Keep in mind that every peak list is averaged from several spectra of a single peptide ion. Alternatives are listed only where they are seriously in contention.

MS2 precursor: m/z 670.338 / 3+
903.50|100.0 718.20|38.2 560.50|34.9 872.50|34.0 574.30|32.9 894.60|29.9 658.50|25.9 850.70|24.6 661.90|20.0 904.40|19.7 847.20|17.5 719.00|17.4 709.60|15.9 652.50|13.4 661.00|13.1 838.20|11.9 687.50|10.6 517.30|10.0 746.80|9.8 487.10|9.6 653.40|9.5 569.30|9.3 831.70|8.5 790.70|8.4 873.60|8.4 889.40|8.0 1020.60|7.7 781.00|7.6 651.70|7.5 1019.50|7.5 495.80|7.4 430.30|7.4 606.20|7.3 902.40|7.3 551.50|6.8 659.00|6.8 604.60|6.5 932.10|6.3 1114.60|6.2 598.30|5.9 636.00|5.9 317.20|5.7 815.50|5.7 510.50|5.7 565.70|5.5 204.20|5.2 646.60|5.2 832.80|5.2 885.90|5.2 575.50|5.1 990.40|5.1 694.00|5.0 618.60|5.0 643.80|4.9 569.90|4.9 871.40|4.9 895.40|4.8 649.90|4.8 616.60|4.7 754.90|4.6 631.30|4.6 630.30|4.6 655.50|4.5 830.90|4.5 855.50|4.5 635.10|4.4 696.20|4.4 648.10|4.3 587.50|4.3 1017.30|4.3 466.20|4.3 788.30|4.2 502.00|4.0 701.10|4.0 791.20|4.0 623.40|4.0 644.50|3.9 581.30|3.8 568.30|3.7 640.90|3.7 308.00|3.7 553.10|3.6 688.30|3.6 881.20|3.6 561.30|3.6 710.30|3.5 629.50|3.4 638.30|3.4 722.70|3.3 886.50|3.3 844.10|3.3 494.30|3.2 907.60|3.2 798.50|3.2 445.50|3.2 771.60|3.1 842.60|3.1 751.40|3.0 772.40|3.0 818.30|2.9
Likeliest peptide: M[+15.9949]KTDNPDATFGQLGSLLGK
How sure: 99%
PTMs: oxidation on M1; Elemental formula: C86H141N23O30S; Calculated mass: 2007.9935 Da; From protein: Non-histone chromosomal protein 6 (nhp6, P87057); Protein positions: 34-52; Order not fixed by the main ion series: M1-N5, P6-D7, G18-K19
Ions assigned:
204.20 y2
317.20 y3
430.30 y4
487.10 b9-H2O²⁺ or b9-NH3²⁺
517.30 y5
560.50 b10-H2O²⁺ or y11²⁺
569.30 b10²⁺
574.30 y6
606.20 b5
661.90 b12²⁺
687.50 y7
709.60 b13-H2O²⁺
718.20 b13²⁺
746.80 b14²⁺
790.70 b15²⁺
815.50 y8
818.30 b7
847.20 b16²⁺
872.50 y9
873.60 y9 13C
889.40 b8
894.60 b17-H2O²⁺
903.50 b17²⁺
990.40 b9
1019.50 y10

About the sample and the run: organism=Schizosaccharomyces pombe. The method of fragmentation was CID. Low-resolution MS/MS; allow 0.5 m/z on fragment masses.